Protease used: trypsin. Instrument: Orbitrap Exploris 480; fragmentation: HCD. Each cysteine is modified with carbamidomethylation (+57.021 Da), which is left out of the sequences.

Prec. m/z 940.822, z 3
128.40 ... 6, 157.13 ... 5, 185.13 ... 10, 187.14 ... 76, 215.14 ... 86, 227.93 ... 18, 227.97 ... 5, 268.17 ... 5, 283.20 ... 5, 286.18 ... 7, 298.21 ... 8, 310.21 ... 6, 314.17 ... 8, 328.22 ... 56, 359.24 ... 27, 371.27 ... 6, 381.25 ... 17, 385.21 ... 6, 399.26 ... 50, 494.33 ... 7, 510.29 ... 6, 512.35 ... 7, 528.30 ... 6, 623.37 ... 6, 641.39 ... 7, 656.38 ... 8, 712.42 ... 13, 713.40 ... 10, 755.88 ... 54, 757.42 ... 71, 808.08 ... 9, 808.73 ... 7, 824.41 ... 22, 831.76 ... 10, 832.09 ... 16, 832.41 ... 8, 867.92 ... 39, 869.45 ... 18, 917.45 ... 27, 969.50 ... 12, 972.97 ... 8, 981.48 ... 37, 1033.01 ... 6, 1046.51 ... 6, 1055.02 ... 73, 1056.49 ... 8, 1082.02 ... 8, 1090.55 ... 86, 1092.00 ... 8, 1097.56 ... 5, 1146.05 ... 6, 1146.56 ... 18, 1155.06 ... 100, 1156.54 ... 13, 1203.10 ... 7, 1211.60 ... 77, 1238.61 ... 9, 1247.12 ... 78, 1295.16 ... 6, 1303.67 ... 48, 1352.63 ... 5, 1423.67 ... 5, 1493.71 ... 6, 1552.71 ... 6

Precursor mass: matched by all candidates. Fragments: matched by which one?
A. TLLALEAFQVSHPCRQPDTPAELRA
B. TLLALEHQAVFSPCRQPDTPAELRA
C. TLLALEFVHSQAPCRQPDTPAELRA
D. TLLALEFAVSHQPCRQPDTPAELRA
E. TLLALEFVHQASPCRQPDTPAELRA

(A)

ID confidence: confident, 99%
Fragment assignments: 157.13 -> int LA-CO | 185.13 -> int LA | 187.14 -> a2 | 215.14 -> b2 | 298.21 -> int LLA | 310.21 -> b3-H2O | 314.17 -> int ALE | 328.22 -> b3 | 359.24 -> y3 | 371.27 -> a4 | 381.25 -> b4-H2O | 385.21 -> int ALEA | 399.26 -> b4 | 494.33 -> b5-H2O | 512.35 -> b5 | 623.37 -> b6-H2O | 641.39 -> b6 | 656.38 -> y6 | 712.42 -> b7 | 755.88 -> y13^2+ | 757.42 -> y7 | 824.41 -> y14^2+ | 867.92 -> y15^2+ | 869.45 -> y23^3+ | 917.45 -> y16^2+ | 969.50 -> y9 | 972.97 -> y17-NH3^2+ | 981.48 -> y17^2+ | 1046.51 -> y18-NH3^2+ | 1055.02 -> y18^2+ | 1082.02 -> y19-NH3^2+ | 1090.55 -> y19^2+ | 1097.56 -> y10 | 1146.05 -> y20-H2O^2+ | 1146.56 -> y20-NH3^2+ | 1155.06 -> y20^2+ | 1203.10 -> y21-NH3^2+ | 1211.60 -> y21^2+ | 1238.61 -> y22-NH3^2+ | 1247.12 -> y22^2+ | 1295.16 -> y23-NH3^2+ | 1303.67 -> y23^2+ | 1493.71 -> y13-NH3